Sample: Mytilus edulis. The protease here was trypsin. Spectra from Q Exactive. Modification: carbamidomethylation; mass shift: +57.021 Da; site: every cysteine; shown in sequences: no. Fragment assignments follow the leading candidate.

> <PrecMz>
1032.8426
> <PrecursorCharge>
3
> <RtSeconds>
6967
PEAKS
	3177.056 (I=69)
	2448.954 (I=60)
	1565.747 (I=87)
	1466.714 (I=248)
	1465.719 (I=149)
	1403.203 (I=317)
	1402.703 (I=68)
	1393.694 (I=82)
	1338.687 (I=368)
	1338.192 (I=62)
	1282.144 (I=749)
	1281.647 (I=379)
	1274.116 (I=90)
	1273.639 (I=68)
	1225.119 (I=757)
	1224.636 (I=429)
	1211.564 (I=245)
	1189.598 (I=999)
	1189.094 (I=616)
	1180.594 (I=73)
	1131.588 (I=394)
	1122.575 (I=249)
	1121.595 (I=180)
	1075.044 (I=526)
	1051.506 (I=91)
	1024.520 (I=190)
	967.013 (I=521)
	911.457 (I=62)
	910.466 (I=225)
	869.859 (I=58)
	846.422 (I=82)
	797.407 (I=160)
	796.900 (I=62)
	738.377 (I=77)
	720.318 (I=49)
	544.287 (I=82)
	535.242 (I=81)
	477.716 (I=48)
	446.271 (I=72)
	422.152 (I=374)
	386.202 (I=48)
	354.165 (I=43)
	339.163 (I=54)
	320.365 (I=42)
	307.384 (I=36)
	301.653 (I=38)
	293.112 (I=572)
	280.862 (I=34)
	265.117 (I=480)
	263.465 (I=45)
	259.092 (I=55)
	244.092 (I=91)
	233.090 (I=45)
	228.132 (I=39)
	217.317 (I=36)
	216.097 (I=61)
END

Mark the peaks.
| m/z | ion |
|---|---|
| 228.132 | int. LN |
| 259.092 | int. EE |
| 265.117 | a2 |
| 293.112 | b2 |
| 386.202 | int. SNIA |
| 422.152 | b3 |
| 446.271 | y4 |
| 535.242 | b4 |
| 720.318 | b6 |
| 738.377 | y6 |
| 796.900 | y14^2 |
| 910.466 | y16^2 |
| 967.013 | y17^2 |
| 1024.520 | y18^2 |
| 1051.506 | y9 |
| 1075.044 | y19^2 |
| 1122.575 | y20-H2O^2 |
| 1131.588 | y20^2 |
| 1180.594 | y21-NH3^2 |
| 1189.094 | y21^2 |
| 1189.598 | y10-H2O |
| 1224.636 | y22^2 |
| 1281.647 | y23^2 |
| 1282.144 | y23^2 iso1 |
| 1338.192 | y24^2 |
| 1393.694 | y25-H2O^2 |
| 1402.703 | y25^2 |

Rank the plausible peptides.
YEELNADITDLQVSNIARPSEYESAIR [almost certain]

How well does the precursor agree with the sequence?
Compared with the calculated m/z (1032.8422), the error amounts to +0.4 ppm.

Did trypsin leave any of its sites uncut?
No site was missed.

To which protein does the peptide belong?
Band 7 domain-containing protein (MEDL_3242, A0A8S3PZF0), residues 162 to 188.

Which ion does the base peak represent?
m/z 1189.598 corresponds to y10-H2O, i.e. the last 10 residues (RPSEYESAIR), charge 1+ after loss of water.